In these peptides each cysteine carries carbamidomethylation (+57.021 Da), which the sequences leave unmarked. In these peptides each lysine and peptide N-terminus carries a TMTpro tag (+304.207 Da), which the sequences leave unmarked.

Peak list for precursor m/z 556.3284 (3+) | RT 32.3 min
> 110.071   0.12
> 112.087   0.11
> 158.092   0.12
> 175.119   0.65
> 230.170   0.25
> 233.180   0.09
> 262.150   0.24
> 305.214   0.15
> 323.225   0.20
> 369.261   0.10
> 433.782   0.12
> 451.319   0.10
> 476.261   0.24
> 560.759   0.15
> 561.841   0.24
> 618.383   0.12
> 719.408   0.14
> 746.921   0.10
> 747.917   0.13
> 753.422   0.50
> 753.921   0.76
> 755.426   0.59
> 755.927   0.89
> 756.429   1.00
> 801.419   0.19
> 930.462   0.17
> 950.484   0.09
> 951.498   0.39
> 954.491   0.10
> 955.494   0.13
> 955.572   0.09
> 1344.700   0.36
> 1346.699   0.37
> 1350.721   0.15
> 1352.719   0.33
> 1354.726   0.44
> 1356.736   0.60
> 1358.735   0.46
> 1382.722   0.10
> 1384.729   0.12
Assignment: KEQQLQER (confidence 0.99)
Formula: C59[13C]14H125N17[15N]4O22; Precursor mass error: -1.5 ppm; Matched intensity: 18%; Bonds covered: 5 of 7; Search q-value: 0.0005; Protein's organism: Homo sapiens; Measured neutral mass: 1665.963 Da; Residues whose order the peaks leave open: Q6-E7
Peak identities: {"Imm-R-NH3": 112.087, "y1-NH3": 158.092, "y1": 175.119, "cleaved tag": 305.214, "b1++": 369.261, "b2++": 433.782, "b4++": 561.841, "b5++": 618.383, "y6": 801.419, "y7": 930.462}

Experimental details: Species sampled: Homo sapiens. Cleaved with trypsin. The fragmentation method was HCD, and the measurements were made on Orbitrap Exploris 480.